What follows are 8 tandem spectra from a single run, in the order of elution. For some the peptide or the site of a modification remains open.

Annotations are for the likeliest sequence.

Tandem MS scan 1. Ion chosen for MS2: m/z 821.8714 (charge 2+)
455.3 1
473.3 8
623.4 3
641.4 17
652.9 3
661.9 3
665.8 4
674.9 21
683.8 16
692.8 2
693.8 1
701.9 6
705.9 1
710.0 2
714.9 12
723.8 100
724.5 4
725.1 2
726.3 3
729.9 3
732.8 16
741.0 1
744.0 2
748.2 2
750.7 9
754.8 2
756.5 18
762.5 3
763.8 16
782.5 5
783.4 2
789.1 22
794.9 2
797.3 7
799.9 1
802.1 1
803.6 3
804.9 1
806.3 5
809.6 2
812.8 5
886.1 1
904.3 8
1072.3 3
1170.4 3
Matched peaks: 473.3 y2 +PK(+229.16); 641.4 y4 +PA; 1170.4 b7; 623.4 y4-H2O; 724.5 y5-H3PO4; 904.3 b5-H3PO4; 812.8 p-H2O++
Candidate: (+229.16)-S(+79.97)RS(+79.97)TT(+79.97)PAPK(+229.16)
Confidence: 0.35
Alternative assignments: (+229.16)-S(+79.97)RST(+79.97)T(+79.97)PAPK(+229.16) [0.25]; (+229.16)-SRS(+79.97)T(+79.97)T(+79.97)PAPK(+229.16) [0.25]
The fragments leave the site open.

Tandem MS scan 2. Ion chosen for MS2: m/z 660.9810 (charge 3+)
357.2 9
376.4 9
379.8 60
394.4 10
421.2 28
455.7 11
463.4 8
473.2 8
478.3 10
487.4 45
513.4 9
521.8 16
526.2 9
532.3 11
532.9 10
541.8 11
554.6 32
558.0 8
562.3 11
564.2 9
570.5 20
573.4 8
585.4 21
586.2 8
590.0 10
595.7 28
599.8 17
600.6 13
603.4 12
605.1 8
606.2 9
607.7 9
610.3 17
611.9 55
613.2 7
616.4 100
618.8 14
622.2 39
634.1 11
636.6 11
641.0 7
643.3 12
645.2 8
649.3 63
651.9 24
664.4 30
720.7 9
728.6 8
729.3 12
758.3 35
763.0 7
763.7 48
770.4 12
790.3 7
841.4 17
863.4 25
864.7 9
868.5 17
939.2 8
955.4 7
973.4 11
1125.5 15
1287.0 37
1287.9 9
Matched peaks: 564.2 y4; 758.3 y6 +PP; 379.8 y6++; 939.2 y7 +T(+79.97); 606.2 y10++ +ANS; 585.4 b4; 770.4 b6 +AN; 955.4 b8 +AN; 478.3 b8++; 643.3 y5-H2O; 1125.5 b10-H3PO4; 603.4 b10-H2O++; 651.9 b11-H2O++; 790.3 b14-H3PO4++; 421.2 y7-H3PO4++ or b7++; 521.8 b9++ or y9-H3PO4++; 611.9 b11-H3PO4++ or b10++; 841.4 b7 or y7-H3PO4; 586.2 b4 isotope
Candidate: (+229.16)-QGAVANANST(+79.97)PPPYER
Confidence: 0.85
Alternative assignments: (+229.16)-QGAVANANS(+79.97)TPPPYER [0.15]
The fragments leave the site open.

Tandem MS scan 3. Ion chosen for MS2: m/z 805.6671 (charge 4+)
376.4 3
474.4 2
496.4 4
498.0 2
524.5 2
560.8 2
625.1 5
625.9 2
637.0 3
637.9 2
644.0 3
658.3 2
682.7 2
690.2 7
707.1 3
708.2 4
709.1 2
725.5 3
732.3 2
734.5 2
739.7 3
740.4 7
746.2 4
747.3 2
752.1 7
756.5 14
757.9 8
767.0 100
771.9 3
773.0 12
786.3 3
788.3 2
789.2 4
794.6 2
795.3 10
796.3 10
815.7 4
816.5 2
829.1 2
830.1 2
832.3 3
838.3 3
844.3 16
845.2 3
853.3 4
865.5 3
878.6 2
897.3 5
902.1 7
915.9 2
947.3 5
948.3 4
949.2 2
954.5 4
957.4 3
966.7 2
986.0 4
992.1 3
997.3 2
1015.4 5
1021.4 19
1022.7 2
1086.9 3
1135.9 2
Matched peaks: 376.4 y1 +K(+229.16); 795.3 y10++; 690.2 b4; 844.3 y16+++ or y11-H2O++
Candidate: (+229.16)-ESEDK(+229.16)PEIEDVGS(-18.01)DEEEEK(+229.16)K(+229.16)
Confidence: 0.80
Alternative assignments: (+229.16)-ESEDK(+229.16)PEIEDVGSD(-18.01)EEEEK(+229.16)K(+229.16) [0.05]
The fragments leave the site open.

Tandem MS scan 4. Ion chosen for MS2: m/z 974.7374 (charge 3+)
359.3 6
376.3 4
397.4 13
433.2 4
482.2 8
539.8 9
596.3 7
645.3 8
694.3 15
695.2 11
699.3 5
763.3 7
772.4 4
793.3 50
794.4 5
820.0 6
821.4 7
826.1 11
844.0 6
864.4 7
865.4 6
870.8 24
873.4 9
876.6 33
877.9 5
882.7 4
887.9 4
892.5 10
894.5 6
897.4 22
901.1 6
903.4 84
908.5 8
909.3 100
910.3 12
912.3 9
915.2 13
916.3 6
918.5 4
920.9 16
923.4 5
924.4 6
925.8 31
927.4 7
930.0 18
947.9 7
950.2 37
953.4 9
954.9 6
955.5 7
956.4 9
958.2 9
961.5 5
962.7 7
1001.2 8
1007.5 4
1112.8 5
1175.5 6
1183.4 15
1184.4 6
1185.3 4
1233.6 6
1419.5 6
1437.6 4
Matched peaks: 359.3 y3 +PSR; 793.3 y6 +PRT(+79.97); 397.4 y6++; 892.5 y7 +V; 482.2 y8++ +A; 539.8 y9++ +D; 694.3 y12++ +PVL; 821.4 y14++ +SS(+79.97); 877.9 y15++ +I; 961.5 y16++ +S(+79.97); 873.4 b6; 1001.2 b7 +Q; 433.2 y8-H3PO4++; 772.4 y14-H3PO4++; 912.3 y16-H3PO4++; 903.4 b7-H3PO4; 1437.6 b11-H3PO4; 1233.6 b20-H3PO4++
Candidate: (+229.16)-AGM(+15.99)S(+79.97)SNQS(+79.97)ISS(+79.97)PVLDAVPRT(+79.97)PSR
Confidence: 0.35
Alternative assignments: (+229.16)-AGM(+15.99)SS(+79.97)NQS(+79.97)ISS(+79.97)PVLDAVPRT(+79.97)PSR [0.30]; (+229.16)-AGM(+15.99)S(+79.97)SNQS(+79.97)ISS(+79.97)PVLDAVPRTPS(+79.97)R [0.05]; (+229.16)-AGM(+15.99)SS(+79.97)NQS(+79.97)ISS(+79.97)PVLDAVPRTPS(+79.97)R [0.05]
The fragments leave the site open.

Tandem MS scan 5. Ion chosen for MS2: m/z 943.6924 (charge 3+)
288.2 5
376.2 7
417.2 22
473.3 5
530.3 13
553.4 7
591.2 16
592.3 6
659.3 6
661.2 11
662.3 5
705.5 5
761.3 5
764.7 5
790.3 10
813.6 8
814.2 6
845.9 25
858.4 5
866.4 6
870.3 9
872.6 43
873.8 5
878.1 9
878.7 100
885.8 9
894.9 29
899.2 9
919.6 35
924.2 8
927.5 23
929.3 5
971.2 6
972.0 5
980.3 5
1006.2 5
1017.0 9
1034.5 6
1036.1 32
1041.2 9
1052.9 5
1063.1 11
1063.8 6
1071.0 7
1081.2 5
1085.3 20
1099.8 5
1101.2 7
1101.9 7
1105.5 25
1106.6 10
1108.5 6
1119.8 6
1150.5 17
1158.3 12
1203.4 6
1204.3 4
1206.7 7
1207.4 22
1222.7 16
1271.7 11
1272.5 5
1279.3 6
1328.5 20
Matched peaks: 288.2 y2 +IR; 417.2 y3 +E; 661.2 y5 +ML; 790.3 y6 +E; 919.6 y7 +E; 1034.5 y8 +D; 813.6 y12++; 473.3 b3 +(+229.16)-TAA; 659.3 b5 +GE; 1203.4 b9; 1085.3 b16++; 1271.7 b19++ +MLE; 1328.5 b20++ +I; 1105.5 b9-H3PO4; 971.2 b15-H3PO4++; 1036.1 b16-H3PO4++; 1158.3 b18-H3PO4++; 1222.7 b19-H3PO4++; 530.3 y4 or b4; 1150.5 y17++ or b17++; 662.3 y5 isotope; 1106.6 b9-H3PO4 isotope; 1204.3 b9 isotope
Candidate: (+229.16)-TAAGEYDS(+79.97)VS(+79.97)ES(+79.97)EDEEMLEIR
Confidence: 0.85
Alternative assignments: (+229.16)-TAAGEY(+79.97)DSVS(+79.97)ES(+79.97)EDEEMLEIR [0.05]; (+229.16)-T(+79.97)AAGEYDSVS(+79.97)ES(+79.97)EDEEMLEIR [0.05]
The fragments leave the site open.

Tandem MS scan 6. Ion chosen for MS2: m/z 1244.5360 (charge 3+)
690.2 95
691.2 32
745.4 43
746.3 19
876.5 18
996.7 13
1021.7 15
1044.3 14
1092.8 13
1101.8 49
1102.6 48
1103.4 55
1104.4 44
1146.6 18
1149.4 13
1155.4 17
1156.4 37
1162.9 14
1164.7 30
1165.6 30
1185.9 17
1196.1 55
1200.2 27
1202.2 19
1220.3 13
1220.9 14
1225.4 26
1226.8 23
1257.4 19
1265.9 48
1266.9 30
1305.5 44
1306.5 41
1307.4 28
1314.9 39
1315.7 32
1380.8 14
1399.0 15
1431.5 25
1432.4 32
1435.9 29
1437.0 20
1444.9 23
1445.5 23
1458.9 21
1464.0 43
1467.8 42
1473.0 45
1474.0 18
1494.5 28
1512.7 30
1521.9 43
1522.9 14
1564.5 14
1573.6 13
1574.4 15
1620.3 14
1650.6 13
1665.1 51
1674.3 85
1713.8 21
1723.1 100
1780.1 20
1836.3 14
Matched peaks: 745.4 y7; 1103.4 y10 +GWD; 1305.5 y12 +SD; 996.7 y19++; 1101.8 y21++ +PL; 690.2 b4; 876.5 b5 +W; 1044.3 b7 +PA; 1156.4 b20++; 1314.9 b23++ +DSD; 1435.9 b25++ +GW; 1665.1 b30++; 1431.5 b12-H3PO4; 1164.7 b21-H3PO4++; 1265.9 b23-H3PO4++; 1444.9 b26-H3PO4++; 1257.4 b10-H2O or b22++; 691.2 b4 isotope; 746.3 y7 isotope; 1104.4 y10 isotope; 1306.5 y12 isotope
Candidate: (+229.16)-EESDWPASGSSS(+79.97)PLRGESAADSDGWDSAPSDLR selected as M+1
Confidence: 0.50
Alternative assignments: (+229.16)-EESDWPAS(+79.97)GSSSPLRGESAADSDGWDSAPSDLR selected as M+1 [0.15]; (+229.16)-EESDWPASGS(+79.97)SSPLRGESAADSDGWDSAPSDLR selected as M+1 [0.15]; (+229.16)-EESDWPASGSS(+79.97)SPLRGESAADSDGWDSAPSDLR selected as M+1 [0.10]
The fragments leave the site open.

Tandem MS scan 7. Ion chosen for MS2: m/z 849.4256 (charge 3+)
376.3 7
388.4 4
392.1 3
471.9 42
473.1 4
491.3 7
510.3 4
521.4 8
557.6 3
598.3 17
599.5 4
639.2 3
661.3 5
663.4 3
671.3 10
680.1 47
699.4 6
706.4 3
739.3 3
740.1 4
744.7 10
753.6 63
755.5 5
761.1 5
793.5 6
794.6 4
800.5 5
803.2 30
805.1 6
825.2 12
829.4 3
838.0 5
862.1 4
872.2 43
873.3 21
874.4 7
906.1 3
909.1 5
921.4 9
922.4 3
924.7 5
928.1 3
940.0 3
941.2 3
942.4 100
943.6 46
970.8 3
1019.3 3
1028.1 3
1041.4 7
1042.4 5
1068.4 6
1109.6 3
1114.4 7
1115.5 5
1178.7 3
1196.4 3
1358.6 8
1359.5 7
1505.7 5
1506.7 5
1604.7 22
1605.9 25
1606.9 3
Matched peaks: 376.3 y1 +K(+229.16); 491.3 y2 +D; 661.3 y4 +GL; 942.4 y7 +PS(-18.01)D; 471.9 y7++; 521.4 y8++ +V; 598.3 b4; 699.4 b5 +T; 1358.6 b11; 680.1 b11++; 1505.7 b12 +F; 753.6 b12++; 1604.7 b13 +V; 803.2 b13++; 744.7 b12-H2O++ or b12-NH3++; 599.5 b4 isotope; 1359.5 b11 isotope; 1506.7 b12 isotope; 1605.9 b13 isotope
Candidate: (+229.16)-ASPITNDGEDEFVPS(-18.01)DGLDK(+229.16)
Confidence: 0.70
Alternative assignments: (+229.16)-ASPITNDGEDEFVPSD(-18.01)GLDK(+229.16) [0.15]
The fragments leave the site open.

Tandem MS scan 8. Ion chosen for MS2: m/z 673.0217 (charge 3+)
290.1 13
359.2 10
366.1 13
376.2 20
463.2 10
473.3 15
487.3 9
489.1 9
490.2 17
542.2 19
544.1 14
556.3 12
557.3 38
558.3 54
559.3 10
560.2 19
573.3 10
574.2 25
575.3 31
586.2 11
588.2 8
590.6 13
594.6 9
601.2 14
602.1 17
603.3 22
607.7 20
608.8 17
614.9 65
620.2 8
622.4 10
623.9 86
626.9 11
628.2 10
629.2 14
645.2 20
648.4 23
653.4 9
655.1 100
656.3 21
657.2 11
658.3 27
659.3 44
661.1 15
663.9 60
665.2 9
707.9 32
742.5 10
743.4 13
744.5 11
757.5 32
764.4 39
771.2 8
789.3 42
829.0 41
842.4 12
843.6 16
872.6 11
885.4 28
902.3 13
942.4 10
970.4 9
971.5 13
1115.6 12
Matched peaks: 490.2 y4; 603.3 y5 +L; 789.3 y7 +GE; 902.3 y8 +L; 557.3 b3 +(+229.16)-TII; 658.3 b4 +T; 757.5 b5 +V; 872.6 b6 +D; 1115.6 b8 +QD; 558.3 b8++; 614.9 b9++ +L; 707.9 b11++ +GE; 764.4 b12++ +L; 829.0 b13++ +E; 885.4 b14++ +L; 942.4 b15++ +N; 586.2 y5-NH3
Candidate: (+229.16)-TIITVDQDLGELELND
Confidence: 0.90
Alternative assignments: none in contention

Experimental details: Sample: Homo sapiens. The study examines how short (3 h) amino acid withdrawal remodels the phosphoproteome of cytosolic and nuclear fractions of HEK293T cells. Fractionated samples from fed and starved cells were combined by TMT labelling, enriched for phosphopeptides and split into high-pH fractions. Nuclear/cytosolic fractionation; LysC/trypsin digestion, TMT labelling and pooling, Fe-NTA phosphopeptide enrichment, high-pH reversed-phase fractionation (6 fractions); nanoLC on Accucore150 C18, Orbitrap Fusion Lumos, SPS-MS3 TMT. Conditions of this sample: strain: HEK293T; material: cells; extract: phosphopeptide enrichment (Fe-NTA); fraction: 3. Enzymatic digestion was performed using trypsin. Acquisition details: instrument Orbitrap Fusion Lumos, fragmentation CID. Fragment m/z values are accurate only to about 0.5.